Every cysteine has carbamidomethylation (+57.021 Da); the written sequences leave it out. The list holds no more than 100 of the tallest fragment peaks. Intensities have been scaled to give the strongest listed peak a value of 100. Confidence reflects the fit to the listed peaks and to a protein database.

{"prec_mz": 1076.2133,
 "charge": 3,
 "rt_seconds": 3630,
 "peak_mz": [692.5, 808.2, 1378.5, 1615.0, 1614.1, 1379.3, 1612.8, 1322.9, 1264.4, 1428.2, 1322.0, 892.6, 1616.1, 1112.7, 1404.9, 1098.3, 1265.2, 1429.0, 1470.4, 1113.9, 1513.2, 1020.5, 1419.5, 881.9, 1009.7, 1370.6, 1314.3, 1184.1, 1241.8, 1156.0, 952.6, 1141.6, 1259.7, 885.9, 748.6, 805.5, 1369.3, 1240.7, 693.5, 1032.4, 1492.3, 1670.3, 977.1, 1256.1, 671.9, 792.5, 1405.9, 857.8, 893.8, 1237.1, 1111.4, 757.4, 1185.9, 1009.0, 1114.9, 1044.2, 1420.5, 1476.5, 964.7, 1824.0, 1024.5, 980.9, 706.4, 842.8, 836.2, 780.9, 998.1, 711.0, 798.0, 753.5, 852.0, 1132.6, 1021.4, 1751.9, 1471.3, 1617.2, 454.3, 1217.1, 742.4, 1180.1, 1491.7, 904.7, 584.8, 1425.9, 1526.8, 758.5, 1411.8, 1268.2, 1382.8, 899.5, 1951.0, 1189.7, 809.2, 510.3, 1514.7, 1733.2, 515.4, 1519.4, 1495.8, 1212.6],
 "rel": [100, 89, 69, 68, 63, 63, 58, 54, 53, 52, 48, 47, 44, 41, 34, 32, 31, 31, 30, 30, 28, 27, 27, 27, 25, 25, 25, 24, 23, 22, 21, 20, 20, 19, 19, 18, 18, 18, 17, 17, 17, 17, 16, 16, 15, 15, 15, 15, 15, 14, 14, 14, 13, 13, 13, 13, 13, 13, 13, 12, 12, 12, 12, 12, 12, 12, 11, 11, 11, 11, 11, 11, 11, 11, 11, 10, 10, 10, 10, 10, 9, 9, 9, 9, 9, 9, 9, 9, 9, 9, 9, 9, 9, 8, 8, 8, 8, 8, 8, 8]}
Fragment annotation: y6 (692.5), y6 iso1 (693.5), b15-18^2 (748.6), b15^2 (757.4), b16-18^2 (798.0), y7 (805.5), y14^2 (808.2), y15^2 (857.8), y8 (892.6), y8 iso1 (893.8), b9-18 (899.5), y26^3 (952.6), y20^2 (1098.3), y10 (1112.7), y10 iso1 (1113.9), y22^2 (1184.1), y11 (1241.8), y23^2 (1264.4), b24^2 (1268.2), y24^2 (1322.0), y25^2 (1378.5), y12 (1404.9), y12 iso1 (1405.9), b27-18^2 (1411.8), y26^2 (1428.2), b28^2 (1470.4), b15-18 (1495.8), y28^2 (1513.2), b29^2 (1526.8), b16 (1612.8), y14 (1615.0), y14 iso1 (1616.1)
Call: TTGIVLDCGDGVSHTVPIYEGYSLPHAVLR [very strong, 99%]
Modifications: only the fixed ones
Elemental formula: C143H224N38O45S
Monoisotopic mass: 3225.6128 Da
Intensity explained: 49%
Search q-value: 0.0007
Precursor neutral mass: 3225.618 Da
Residues whose order the peaks leave open: G3-I4, G9-D10, G11-T15, P17-I18, G21-Y22, P25-V28

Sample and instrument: Sample from Euglena gracilis. The sample: strain: Z1; medium: Hutner's medium; material: flagellar fraction. Protease for the digest: trypsin. Tandem mass spectra were obtained on LTQ Orbitrap Velos by means of CID fragmentation. The fragment scans are low resolution (about ±0.5 m/z).